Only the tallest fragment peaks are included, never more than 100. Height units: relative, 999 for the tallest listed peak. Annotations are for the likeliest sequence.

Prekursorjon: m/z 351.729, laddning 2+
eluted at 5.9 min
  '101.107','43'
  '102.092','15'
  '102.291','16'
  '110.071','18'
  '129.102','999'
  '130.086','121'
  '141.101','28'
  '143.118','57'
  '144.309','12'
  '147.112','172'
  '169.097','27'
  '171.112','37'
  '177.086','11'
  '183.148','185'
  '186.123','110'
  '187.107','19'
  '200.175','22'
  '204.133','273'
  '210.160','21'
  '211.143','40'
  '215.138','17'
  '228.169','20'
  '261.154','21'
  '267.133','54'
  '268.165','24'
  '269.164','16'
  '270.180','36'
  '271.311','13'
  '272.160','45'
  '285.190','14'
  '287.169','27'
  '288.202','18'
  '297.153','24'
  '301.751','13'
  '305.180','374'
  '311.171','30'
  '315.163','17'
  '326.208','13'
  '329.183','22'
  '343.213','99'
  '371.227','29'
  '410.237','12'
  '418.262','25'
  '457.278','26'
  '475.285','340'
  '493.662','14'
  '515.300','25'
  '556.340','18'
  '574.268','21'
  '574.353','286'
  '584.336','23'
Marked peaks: y1 = 147.112, y2 = 204.133, y3 = 305.180, y4 = 418.262, y5 = 475.285, y6 = 574.353, b2 = 228.169, b3 = 285.190, b6 = 556.340, y1-H2O = 129.102, y1-NH3 = 130.086, y2-H2O = 186.123, y2-NH3 = 187.107, y3-H2O = 287.169, y5-H2O = 457.278, b2-H2O = 210.160, b2-NH3 = 211.143, b3-NH3 = 268.165, a1 = 101.107, a2 = 200.175, precursor-NH3^2 = 343.213, int(GI-CO) = 143.118, int(GI) = 171.112, int(IT) = 215.138, int(VGI) = 270.180, int(GIT) = 272.160, int(GITG) = 329.183, int(VGIT) = 371.227
Plausible peptides:
  KVGITGK: 99%
Modified residues: none | Chemical formula: C31H59N9O9 | Theoretical neutral mass: 701.4436 Da | Explained intensity: 84% | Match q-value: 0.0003 | Protein match: Ribosomal 60S subunit protein L43B (DASC09_003020, A0AAV5QE85) | Protein positions: 15-21 | Precursor neutral mass: 701.443 Da

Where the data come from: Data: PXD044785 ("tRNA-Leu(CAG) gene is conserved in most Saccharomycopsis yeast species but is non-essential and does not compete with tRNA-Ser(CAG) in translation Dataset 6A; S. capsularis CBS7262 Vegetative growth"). Source organism: Saccharomycopsis capsularis. Sample conditions: strain: CBS7262; material: cells; time: vegetative growth, 3 days; medium: YPD agar. Proteins were proteolysed with trypsin. Instrument and fragmentation method: Q Exactive, HCD.